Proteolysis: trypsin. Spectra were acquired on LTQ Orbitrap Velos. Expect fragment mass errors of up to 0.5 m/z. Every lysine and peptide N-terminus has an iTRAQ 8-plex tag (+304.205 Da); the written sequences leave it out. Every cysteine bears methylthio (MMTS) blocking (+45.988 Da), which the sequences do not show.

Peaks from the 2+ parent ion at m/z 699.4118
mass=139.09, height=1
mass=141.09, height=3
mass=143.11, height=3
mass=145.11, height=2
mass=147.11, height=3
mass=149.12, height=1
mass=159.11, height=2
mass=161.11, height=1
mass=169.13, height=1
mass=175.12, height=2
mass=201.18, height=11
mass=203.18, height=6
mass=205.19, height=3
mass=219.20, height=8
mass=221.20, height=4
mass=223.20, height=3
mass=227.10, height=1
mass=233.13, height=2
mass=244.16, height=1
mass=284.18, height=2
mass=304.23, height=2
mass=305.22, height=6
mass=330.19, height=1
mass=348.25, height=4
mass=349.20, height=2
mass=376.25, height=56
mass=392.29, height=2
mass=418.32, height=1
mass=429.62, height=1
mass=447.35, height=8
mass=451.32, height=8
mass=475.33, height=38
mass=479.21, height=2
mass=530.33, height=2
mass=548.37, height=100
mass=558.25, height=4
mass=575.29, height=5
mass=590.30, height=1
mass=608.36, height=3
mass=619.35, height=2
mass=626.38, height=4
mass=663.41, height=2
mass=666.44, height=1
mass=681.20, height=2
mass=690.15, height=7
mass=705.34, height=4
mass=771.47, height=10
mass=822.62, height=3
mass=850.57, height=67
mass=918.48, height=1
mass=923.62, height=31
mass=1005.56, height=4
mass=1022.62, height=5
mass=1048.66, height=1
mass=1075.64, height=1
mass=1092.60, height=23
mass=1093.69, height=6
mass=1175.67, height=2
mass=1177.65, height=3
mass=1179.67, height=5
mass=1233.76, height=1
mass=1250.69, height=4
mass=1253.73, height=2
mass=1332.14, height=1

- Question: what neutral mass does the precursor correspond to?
  The expression (m/z − 1.00728) × 2 evaluates to 1396.809 Da.

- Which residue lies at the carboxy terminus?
  Lysine, written K.

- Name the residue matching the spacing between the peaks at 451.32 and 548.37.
  The spacing comes out at 97.05. That corresponds to proline (P), residue mass 97.05.

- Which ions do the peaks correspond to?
  451.32 y1 +K
548.37 y2 +P
663.41 y3 +D
923.62 y5 +PY
1022.62 y6 +V
376.25 b1 +A
475.33 b2 +V
850.57 b5 +PYD
530.33 y2-H2O
1005.56 y6-NH3
348.25 a1
447.35 a2

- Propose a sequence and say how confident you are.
    AVPYDPK: 90%

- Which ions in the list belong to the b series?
  b1, b2 and b5.